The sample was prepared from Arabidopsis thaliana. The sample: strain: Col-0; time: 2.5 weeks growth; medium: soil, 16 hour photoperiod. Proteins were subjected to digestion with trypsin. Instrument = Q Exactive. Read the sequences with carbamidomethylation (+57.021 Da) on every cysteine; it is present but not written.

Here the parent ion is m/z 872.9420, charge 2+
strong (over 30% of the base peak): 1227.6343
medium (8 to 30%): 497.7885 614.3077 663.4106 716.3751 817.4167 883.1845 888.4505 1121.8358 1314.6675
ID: ISETSPEIATGGGGGNIGK, 0.90
Formula: C72H121N21O29
Error: +3.2 ppm
Matched intensity: 76%
Backbone bonds with an ion: 5 of 18
Measured neutral mass: 1743.869 Da
Ions assigned:
1227.6343,y14
1314.6675,y15
817.4167,y10
716.3751,y9
888.4505,y11